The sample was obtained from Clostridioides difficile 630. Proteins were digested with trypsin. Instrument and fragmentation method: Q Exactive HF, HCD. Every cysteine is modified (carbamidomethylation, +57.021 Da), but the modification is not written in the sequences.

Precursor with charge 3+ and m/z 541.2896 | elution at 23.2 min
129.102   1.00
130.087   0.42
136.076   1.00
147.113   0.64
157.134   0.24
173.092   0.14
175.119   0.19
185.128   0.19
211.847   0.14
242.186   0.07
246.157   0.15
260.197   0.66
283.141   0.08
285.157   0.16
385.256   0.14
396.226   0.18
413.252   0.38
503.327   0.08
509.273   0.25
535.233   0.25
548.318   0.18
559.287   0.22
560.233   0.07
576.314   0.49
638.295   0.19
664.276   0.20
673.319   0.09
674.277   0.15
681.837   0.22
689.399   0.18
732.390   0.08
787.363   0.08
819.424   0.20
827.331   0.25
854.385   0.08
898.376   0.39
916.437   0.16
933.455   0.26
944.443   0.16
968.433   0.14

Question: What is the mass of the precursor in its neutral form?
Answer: The calculation (m/z − 1.00728) × 3 returns 1620.847 Da.

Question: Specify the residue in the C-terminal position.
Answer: Lysine, i.e. K.

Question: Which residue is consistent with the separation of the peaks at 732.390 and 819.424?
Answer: Gap: 87.034 | Match: serine (S) | Residue mass: 87.032

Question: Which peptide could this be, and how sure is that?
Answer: KGNIYINSNDKDIK (0.99)

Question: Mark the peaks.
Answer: 136.076 [imm. Y], 129.102 [y1-H2O], 260.197 [y2], 147.113 [y1], 576.314 [b5], 130.087 [y1-NH3], 413.252 [b4], 559.287 [b5-NH3], 681.837 [b12(2+)], 819.424 [y7], 548.318 [a5], 689.399 [b6], 396.226 [b4-NH3], 916.437 [y8-NH3], 285.157 [internal GNI], 385.256 [a4], 673.319 [b12-NH3(2+)], 283.141 [b3-NH3], 732.390 [y6], 242.186 [y2-H2O]

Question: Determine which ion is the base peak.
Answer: The ion imm. Y gives the peak at m/z 136.076; it corresponds to the immonium ion of tyrosine.

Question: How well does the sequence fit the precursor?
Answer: The calculated m/z comes out at 541.2897, for an error of -0.1 ppm.